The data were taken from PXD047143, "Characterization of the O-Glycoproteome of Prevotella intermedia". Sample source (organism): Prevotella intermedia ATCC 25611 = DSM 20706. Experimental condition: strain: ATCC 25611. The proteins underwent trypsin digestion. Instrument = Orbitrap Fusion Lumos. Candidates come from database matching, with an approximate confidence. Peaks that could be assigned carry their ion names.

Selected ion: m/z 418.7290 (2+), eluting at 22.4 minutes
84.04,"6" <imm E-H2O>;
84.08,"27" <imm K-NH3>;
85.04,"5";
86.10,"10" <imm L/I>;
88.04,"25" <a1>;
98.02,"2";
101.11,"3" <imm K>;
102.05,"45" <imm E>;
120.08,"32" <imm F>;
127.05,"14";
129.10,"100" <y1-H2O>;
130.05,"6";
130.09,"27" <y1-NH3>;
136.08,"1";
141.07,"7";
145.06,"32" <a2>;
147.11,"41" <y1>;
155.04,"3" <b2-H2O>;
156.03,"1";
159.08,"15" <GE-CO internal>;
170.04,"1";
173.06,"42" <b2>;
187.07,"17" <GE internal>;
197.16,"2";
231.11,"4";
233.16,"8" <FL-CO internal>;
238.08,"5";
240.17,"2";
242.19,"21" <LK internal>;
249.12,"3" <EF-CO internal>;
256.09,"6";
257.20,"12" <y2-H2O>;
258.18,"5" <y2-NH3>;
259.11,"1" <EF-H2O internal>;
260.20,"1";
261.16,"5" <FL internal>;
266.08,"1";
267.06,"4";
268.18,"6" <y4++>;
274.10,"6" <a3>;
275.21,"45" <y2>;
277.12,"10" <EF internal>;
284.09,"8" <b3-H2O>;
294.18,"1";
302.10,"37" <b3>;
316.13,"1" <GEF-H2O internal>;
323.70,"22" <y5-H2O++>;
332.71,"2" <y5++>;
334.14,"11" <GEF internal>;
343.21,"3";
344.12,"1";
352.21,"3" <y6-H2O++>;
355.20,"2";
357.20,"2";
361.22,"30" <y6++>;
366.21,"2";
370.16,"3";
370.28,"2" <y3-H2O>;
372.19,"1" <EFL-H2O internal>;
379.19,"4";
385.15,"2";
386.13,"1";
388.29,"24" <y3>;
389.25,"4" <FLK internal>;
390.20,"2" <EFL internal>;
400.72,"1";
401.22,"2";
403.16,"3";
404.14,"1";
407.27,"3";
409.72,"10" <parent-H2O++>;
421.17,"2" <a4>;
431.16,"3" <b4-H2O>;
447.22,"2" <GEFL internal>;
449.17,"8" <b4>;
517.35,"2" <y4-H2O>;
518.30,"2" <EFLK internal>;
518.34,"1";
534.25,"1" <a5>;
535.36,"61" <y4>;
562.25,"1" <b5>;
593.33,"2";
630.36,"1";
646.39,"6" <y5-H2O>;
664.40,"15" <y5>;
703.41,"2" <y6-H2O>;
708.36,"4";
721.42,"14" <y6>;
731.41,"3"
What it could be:
  DGEFLKK, firm, 99%
Calculated monoisotopic mass: 835.4440 Da | Error: -0.6 ppm | Explained intensity: 89% | Backbone bonds with an ion: 6 of 6 | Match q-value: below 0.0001 | Protein match: Small ribosomal subunit protein bS18 (rpsR, A0A0H5B4G3) | Residues: 39-45 | Taxon: Prevotella intermedia